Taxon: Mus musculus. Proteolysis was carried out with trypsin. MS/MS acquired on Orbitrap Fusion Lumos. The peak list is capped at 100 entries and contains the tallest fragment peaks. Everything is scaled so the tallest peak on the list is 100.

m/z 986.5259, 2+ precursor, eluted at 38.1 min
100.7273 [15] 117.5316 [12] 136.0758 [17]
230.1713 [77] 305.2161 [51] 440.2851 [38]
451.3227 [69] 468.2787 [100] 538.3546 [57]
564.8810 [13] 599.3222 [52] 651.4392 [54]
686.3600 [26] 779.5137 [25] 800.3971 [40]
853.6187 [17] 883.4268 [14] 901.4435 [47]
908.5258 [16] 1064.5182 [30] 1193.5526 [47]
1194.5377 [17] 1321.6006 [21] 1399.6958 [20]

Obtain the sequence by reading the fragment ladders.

Given a precursor m/z of 986.5259 and a charge of 2+, the neutral mass equals 1971.037 Da.

y-ion ladder, read starting at the C-terminus, from H2O plus a proton (19.018):
y1 451.3227: +432.3049 = K(+304.21)
y2 538.3546: +87.0319 = S
y3 651.4392: +113.0846 = L/I
Subtract the last y ion from the whole peptide (MH+): 1320.61 = unidentified residues

b ions in order from the N-terminus, measured from a proton (1.007):
b1 468.2787: +467.2714 = Y with the terminal +304.21
b2 599.3222: +131.0435 = M
b3 686.3600: +87.0378 = S
b4 800.3971: +114.0371 = N
b5 901.4435: +101.0464 = T
b6 1064.5182: +163.0747 = Y
b7 1193.5526: +129.0344 = E
b8 1321.6006: +128.0480 = Q
From the final b ion to the full peptide (MH+, water subtracted): 632.43 = unidentified residues

Match = (tmtpro)-YMSNTYEQLSK(tmtpro), mass (calc.) = 1971.027 Da. Note that the steps do not separate L from I.

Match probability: 99%
Matched peaks: 451.3227 y1+ | 538.3546 y2+ | 651.4392 y3+ | 468.2787 b1+ | 599.3222 b2+ | 686.3600 b3+ | 800.3971 b4+ | 901.4435 b5+ | 1064.5182 b6+ | 1193.5526 b7+ | 1321.6006 b8+ | 883.4268 b5-H2O+ | 440.2851 a1+ | 136.0758 immonium Y | 305.2161 whole tag